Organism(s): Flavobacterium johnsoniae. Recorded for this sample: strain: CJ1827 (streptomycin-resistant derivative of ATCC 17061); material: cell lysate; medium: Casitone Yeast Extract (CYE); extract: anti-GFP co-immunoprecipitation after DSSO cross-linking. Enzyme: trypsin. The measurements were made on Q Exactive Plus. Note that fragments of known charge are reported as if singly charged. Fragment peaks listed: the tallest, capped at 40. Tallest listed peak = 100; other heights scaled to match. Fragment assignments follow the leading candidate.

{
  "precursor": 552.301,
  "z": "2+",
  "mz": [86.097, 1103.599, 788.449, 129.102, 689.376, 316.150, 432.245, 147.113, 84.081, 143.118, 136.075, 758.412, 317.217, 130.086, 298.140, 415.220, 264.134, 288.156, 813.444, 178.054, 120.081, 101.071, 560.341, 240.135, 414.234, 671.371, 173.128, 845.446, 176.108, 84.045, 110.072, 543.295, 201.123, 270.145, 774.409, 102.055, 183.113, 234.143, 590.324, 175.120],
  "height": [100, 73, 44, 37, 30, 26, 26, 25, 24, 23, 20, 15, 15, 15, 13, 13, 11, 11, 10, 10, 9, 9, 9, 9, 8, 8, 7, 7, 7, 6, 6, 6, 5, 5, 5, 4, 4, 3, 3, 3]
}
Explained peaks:
m/z 86.097: imm L/I
m/z 1103.599: prec
m/z 788.449: y7
m/z 129.102: y1-H2O
m/z 689.376: y6
m/z 316.150: b3
m/z 432.245: y4
m/z 147.113: y1
m/z 84.081: imm K-NH3
m/z 317.217: y3
m/z 130.086: y1-NH3
m/z 298.140: b3-H2O
m/z 415.220: b4
m/z 288.156: a3
m/z 560.341: y5
m/z 414.234: y4-H2O
m/z 671.371: y6-H2O
m/z 173.128: internal-SI-CO
m/z 84.045: imm E-H2O
m/z 543.295: prec-H2O++
m/z 201.123: internal-SI
m/z 102.055: imm E
m/z 183.113: internal-SI-H2O
Leading candidate: [+27.9949]-SSIVEKDGLK (0.80) or S[+27.9949]SIVEKDGLK (0.05) or SS[+27.9949]IVEKDGLK (0.05)
Protein match: Tail-specific protease (BKM63_08145, A0A1J7CML4) | Location: 367-376 | Organism: Flavobacterium johnsoniae | Observed mass: 1102.587 Da